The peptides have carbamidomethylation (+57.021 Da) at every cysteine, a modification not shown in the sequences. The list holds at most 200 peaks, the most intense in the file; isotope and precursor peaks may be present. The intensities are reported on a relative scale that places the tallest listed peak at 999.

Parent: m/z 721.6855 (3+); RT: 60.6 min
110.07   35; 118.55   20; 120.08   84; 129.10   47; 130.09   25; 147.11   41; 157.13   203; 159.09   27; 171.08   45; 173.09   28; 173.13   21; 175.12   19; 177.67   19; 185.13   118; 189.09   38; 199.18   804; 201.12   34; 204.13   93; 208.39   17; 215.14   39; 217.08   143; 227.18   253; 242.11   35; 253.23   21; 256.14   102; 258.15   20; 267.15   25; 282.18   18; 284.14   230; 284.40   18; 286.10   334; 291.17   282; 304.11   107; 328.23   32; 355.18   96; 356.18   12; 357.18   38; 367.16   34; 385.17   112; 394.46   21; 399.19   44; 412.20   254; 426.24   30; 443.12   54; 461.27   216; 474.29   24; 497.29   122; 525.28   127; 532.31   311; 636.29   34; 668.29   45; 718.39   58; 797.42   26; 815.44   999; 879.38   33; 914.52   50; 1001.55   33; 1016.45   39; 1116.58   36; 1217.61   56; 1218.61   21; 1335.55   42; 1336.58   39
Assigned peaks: y1 at 175.12, y5 at 636.29, y7 at 879.38, y8 at 1016.45, y11 at 1335.55, y11^2 at 668.29, b2 at 185.13, y6-H2O^2 at 367.16, b5-H2O at 426.24, a2 at 157.13, imm(H) at 110.07, imm(F) at 120.08
Call: ALATSALSIFGDHQDVMACR
P(correct): 90%
Modifications: only the fixed ones; Error: +4.5 ppm; Measured neutral mass: 2162.035 Da; Order taken from the database: A1-L2, A3-I9, F10-D12, Q14-D15, V16-C19
Likely interfering peptide: LITDSVPWAGISGK (2+), giving y1 at 147.11, y2 at 204.13, b2 at 227.18, y3 at 291.17, b3 at 328.23, y5 at 461.27, y6 at 532.31, y7 at 718.39, y8 at 815.44, y10 at 1001.55

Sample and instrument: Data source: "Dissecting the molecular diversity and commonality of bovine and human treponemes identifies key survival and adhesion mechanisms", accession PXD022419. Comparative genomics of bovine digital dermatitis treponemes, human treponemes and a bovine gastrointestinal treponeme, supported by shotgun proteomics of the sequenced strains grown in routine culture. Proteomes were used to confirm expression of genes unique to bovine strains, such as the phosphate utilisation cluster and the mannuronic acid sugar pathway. Sample details: material: cell pellet. The proteins were cleaved with trypsin. The instrument in this experiment was Q Exactive.